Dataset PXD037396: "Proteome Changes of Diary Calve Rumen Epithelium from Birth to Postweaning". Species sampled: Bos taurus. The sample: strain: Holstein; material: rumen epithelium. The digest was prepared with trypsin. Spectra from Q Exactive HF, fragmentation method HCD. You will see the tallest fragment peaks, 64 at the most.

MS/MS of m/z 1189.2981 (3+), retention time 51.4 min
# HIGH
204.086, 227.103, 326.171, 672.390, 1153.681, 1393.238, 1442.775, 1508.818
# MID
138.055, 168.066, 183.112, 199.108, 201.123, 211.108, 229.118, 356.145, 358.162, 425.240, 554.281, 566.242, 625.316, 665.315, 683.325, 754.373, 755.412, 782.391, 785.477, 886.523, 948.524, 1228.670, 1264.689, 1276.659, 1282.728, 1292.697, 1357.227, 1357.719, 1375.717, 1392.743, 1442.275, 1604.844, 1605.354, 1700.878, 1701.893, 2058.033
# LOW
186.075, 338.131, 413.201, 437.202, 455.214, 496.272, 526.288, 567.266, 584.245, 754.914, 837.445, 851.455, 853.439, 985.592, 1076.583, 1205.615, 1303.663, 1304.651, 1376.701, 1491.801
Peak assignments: 199.108: internal EP-CO, 201.123: a2, 211.108: b2-H2O, 227.103: internal EP, 229.118: b2, 326.171: internal VEP, 356.145: internal EPE, 358.162: b3, 413.201: internal PSEV, 425.240: internal PEVV, 437.202: b4-H2O, 455.214: b4, 496.272: internal PEVVA, 526.288: internal PSEVL, 566.242: b5-H2O, 625.316: internal PEVVAE, 665.315: b6-H2O, 672.390: y6, 683.325: b6, 754.914: y14²⁺, 755.412: y14²⁺ iso1, 782.391: b7, 785.477: y7, 886.523: y8, 985.592: y9, 1153.681: y11, 1228.670: y23²⁺, 1282.728: y12, 1292.697: y25²⁺, 1357.227: y26²⁺, 1357.719: y26²⁺ iso1, 1392.743: y27²⁺, 1393.238: y27²⁺ iso1, 1442.275: y28²⁺, 1442.775: y28²⁺ iso1, 1491.801: y29²⁺, 1508.818: y14, 1604.844: y31²⁺, 1605.354: y31²⁺ iso1, 2058.033: b20
Best hit: EVEPEVVAEGAPGRPVAELQPEEPAVTLPSEVLK
Posterior probability: 90%
Alternative assignments: n/a
PTMs: none
Intensity explained: 77%
Bond coverage: 16 of 33
Protein match: Mitochondrial proton/calcium exchanger protein (LETM1, Q0VCA3)
Location: 485-518
Species: Bos taurus
Order not shown by the fragments: E1-V2, G10-A11, P12-Q20, P21-E22, P24-A25, P29-K34